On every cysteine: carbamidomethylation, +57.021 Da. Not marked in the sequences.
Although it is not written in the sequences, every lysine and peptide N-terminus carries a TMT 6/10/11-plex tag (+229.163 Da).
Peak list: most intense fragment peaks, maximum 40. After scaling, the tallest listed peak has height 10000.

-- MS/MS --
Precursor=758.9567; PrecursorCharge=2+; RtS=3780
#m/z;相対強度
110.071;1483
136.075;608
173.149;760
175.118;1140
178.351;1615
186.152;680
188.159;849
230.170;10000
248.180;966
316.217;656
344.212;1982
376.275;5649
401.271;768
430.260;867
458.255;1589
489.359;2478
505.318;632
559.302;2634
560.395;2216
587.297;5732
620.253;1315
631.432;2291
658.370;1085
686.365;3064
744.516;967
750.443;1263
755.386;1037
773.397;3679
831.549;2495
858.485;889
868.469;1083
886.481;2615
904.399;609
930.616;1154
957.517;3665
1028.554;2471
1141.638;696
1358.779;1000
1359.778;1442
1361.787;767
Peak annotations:
whole tag 230.170
a1 316.217
b1 344.212
y1 376.275
a2 430.260
b2 458.255
y2 489.359
a3 559.302
y3 560.395
b3 587.297
y4 631.432
a4 658.370
b4 686.365
y5 744.516
precursor-NH3++ 750.443
b5-H2O 755.386
b5 773.397
y6 831.549
a6 858.485
b6-H2O 868.469
b6 886.481
y7 930.616
b7 957.517
b8 1028.554
b9 1141.638
Sequences that fit:
1. NNEVSLAALK | confident
Elemental formula: C61[13C]8H119N15[15N]2O20
Precursor mass error: -2.5 ppm
Share of listed intensity explained: 81%
Bonds covered: 9 of 9
Neutral mass: 1515.899 Da
Order not fixed by the main ion series: none

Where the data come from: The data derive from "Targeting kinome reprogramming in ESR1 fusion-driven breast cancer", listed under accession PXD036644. The study's record names Homo sapiens and Mus musculus. The sample: material: patient-derived xenograft tumor; clinical group: ER-positive breast cancer; fraction: 04. The protease here was trypsin. Instrument: LTQ Orbitrap, HCD.